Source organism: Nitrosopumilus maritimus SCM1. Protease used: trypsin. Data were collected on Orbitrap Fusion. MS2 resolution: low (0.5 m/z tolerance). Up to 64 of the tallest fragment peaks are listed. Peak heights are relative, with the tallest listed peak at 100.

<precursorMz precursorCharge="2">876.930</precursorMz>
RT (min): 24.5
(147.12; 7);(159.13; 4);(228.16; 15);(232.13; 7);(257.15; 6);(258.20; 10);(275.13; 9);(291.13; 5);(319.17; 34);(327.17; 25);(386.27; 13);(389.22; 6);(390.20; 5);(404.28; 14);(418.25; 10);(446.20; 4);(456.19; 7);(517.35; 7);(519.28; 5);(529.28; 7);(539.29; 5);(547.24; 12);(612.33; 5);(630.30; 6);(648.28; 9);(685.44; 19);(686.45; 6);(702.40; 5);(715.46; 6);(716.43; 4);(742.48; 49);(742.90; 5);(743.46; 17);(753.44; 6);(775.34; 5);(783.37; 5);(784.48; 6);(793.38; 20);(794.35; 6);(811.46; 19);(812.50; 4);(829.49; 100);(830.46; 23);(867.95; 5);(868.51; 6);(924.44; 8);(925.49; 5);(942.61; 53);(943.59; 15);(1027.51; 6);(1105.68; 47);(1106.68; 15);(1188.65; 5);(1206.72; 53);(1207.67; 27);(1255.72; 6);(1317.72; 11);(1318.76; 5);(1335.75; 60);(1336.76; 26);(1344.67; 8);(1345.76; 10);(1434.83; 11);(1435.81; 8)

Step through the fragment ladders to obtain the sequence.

The precursor has m/z 876.930 and charge 2+, which gives a neutral mass of 1751.845 Da.

Reading from the C-terminal end, the y series starts at water plus a proton (19.018):
y1 147.12: +128.10 = K/Q
y2 275.13: +128.01 = K/Q
y3 404.28: +129.15 = E
y4 517.35: +113.07 = L/I
y6 685.44: +168.09 = possibly A + P
y7 742.48: +57.04 = G
y8 829.49: +87.01 = S
y9 942.61: +113.12 = L/I
y10 1105.68: +163.07 = Y
y11 1206.72: +101.04 = T
y12 1335.75: +129.03 = E
y13 1434.83: +99.08 = V
Subtract the last y ion from the whole peptide (MH+): 318.02 = a stretch that the mass alone does not identify

b-ion series, N-terminus onward, starting at 1.007 (a proton):
b2 159.13: +158.12 = possibly A + S, or G + T
b3 319.17: +160.04 = C(+57.02)
b4 418.25: +99.08 = V
b5 547.24: +128.99 = E
b6 648.28: +101.04 = T
b8 924.44: +276.16 = possibly E + F, or E + M(+15.99), or L/I + Y

Putting the steps together: [158.12 Da]C(+57.02)VETYLSG[168.09 Da]LE(K/Q)(K/Q). This is not a full sequence. L is written for L/I.

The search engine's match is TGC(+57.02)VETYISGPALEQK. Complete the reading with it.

TG weighs 158.069, for the gap of 158.12.
PA weighs 168.090, for the gap of 168.09.
Calculated mass 1751.840 Da; observed 1751.845 Da.

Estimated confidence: very strong
Peak identities:
- 147.12: y1
- 159.13: b2
- 257.15: y2-H2O
- 258.20: y2-NH3
- 275.13: y2
- 291.13: a3
- 319.17: b3
- 386.27: y3-H2O
- 404.28: y3
- 418.25: b4
- 517.35: y4
- 519.28: a5
- 529.28: b5-H2O
- 547.24: b5
- 630.30: b6-H2O
- 648.28: b6
- 685.44: y6
- 686.45: y6 isotope
- 742.48: y7
- 783.37: a7
- 793.38: b7-H2O
- 811.46: b7 or y8-H2O
- 829.49: y8
- 830.46: y8 isotope
- 867.95: precursor-H2O++
- 924.44: b8
- 942.61: y9
- 943.59: y9 isotope
- 1105.68: y10
- 1106.68: y10 isotope
- 1188.65: y11-H2O
- 1206.72: y11
- 1207.67: y11 isotope
- 1317.72: y12-H2O
- 1335.75: y12
- 1336.76: y12 isotope
- 1434.83: y13
- 1435.81: y13 isotope